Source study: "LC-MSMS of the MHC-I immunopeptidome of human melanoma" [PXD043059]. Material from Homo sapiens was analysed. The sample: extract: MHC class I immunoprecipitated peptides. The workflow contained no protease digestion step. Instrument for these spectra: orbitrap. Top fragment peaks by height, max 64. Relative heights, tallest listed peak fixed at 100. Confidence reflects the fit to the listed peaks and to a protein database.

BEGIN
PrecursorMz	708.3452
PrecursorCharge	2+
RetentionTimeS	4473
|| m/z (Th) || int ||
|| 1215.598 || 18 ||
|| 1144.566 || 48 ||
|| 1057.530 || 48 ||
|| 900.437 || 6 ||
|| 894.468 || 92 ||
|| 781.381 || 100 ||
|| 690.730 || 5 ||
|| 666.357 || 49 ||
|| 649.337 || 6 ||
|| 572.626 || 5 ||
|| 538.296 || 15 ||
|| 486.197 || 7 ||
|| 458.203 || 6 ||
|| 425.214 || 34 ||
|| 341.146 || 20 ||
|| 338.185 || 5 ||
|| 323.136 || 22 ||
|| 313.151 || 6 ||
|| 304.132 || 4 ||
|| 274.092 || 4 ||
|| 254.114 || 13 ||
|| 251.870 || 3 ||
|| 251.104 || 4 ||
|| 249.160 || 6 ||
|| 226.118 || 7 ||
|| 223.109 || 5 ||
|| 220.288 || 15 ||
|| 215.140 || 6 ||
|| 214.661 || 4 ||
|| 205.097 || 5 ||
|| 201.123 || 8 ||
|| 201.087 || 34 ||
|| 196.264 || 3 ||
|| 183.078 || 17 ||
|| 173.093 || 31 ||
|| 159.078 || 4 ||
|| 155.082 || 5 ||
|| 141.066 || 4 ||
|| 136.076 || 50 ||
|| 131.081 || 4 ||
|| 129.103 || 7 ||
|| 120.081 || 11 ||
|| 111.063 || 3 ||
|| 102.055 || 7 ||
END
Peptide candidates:
1. EAASYLDQISRY [99%]
PTMs: none
Calculated monoisotopic mass: 1414.6729 Da
Mass error: +2.1 ppm
Explained intensity: 82%
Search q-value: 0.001
Order not shown by the fragments: E1-A2, R11-Y12
Peak identities: 781.381 (y6) | 894.468 (y7) | 136.076 (Imm-Y) | 666.357 (y5) | 1144.566 (y9) | 1057.530 (y8) | 425.214 (y3) | 201.087 (b2) | 173.093 (a2) | 341.146 (b4-H2O) | 1215.598 (y10) | 183.078 (b2-H2O) | 538.296 (y4) | 254.114 (b3-H2O) | 201.123 (internal IS) | 102.055 (a1) | 649.337 (y5-NH3) | 338.185 (y2) | 223.109 (internal SY-CO) | 141.066 (internal AS-H2O) | 131.081 (internal AS-CO) | 159.078 (internal AS) | 251.104 (internal SY)